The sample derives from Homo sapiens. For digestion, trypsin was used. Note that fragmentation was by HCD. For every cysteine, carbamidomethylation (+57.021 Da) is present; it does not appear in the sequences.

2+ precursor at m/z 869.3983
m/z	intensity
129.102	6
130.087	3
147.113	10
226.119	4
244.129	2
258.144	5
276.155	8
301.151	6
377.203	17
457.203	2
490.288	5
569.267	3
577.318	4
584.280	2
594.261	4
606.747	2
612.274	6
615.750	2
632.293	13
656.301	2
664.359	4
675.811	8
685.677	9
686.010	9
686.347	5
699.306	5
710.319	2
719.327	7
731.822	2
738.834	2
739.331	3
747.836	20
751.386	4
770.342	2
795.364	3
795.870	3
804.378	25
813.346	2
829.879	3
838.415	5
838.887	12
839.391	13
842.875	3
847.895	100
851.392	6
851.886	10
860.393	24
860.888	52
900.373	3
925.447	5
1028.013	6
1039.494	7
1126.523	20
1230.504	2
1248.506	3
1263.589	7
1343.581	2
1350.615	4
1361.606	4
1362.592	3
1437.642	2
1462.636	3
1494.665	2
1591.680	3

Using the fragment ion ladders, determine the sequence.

The precursor appears at m/z 869.3983 with charge 2+; its neutral mass is 1736.782 Da.

Reading the y ions from the C-terminus, with water plus a proton (19.018) as the start:
y1 147.113: +128.095 = K
y2 276.155: +129.042 = E
y3 377.203: +101.048 = T
y4 490.288: +113.085 = L/I
y5 577.318: +87.030 = S
y7 751.386: +174.068 = perhaps S + S
y8 838.415: +87.029 = S
y9 925.447: +87.032 = S
y10 1039.494: +114.047 = N
y11 1126.523: +87.029 = S
y12 1263.589: +137.066 = H
y13 1350.615: +87.026 = S
y14 1437.642: +87.027 = S
y15 1494.665: +57.023 = G
From: last y ion; to: whole peptide (MH+); difference: 243.12 = tentatively D + K, or R + S, order unknown

b ions read from the N-terminal end; the starting point is a proton (1.007):
b2 244.129: +243.122 = tentatively D + K, or R + S, order unknown
b3 301.151: +57.022 = G
b? 612.274: +311.123 = an unresolved gap
b? 699.306: +87.032 = S
b? 813.346: +114.040 = N
b? 900.373: +87.027 = S
b? 1248.506: +348.133 = an unresolved gap
b? 1462.636: +214.130 = tentatively L/I + T, order unknown
b? 1591.680: +129.044 = E
Going from the last b ion to the whole peptide (MH+ minus water): 128.10 = K

Result: <243.122>GSSHSNSS<174.068>SLTEK, incomplete where a mass is shown. L stands for leucine or isoleucine, which have the same mass.

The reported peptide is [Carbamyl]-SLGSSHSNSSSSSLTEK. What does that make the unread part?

243.122 = [Carbamyl]-SL (calculated 243.122)
174.068 = SS (calculated 174.064)
Calculated mass 1736.781 Da; observed 1736.782 Da.

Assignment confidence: 99%
What each peak is: [(129.102, "y1-18"), (130.087, "y1-17"), (147.113, "y1"), (226.119, "b2-18"), (244.129, "b2"), (258.144, "y2-18"), (276.155, "y2"), (301.151, "b3"), (377.203, "y3"), (457.203, "b5-18"), (490.288, "y4"), (577.318, "y5"), (584.280, "a6"), (594.261, "b6-18"), (612.274, "b6"), (615.750, "b13-18^2"), (632.293, "y12^2"), (675.811, "y13^2"), (699.306, "b7"), (710.319, "y14-18^2"), (719.327, "y14^2"), (731.822, "b15^2"), (738.834, "y15-18^2"), (739.331, "y15-18^2 iso1"), (747.836, "y15^2"), (751.386, "y7"), (795.870, "y16-17^2"), (804.378, "y16^2"), (813.346, "b8"), (838.415, "y8"), (860.393, "p-18^2"), (860.888, "p-17^2"), (900.373, "b9"), (925.447, "y9"), (1039.494, "y10"), (1126.523, "y11"), (1230.504, "b13-18"), (1248.506, "b13"), (1263.589, "y12"), (1343.581, "b14-18"), (1350.615, "y13"), (1437.642, "y14"), (1462.636, "b15"), (1494.665, "y15"), (1591.680, "b16")]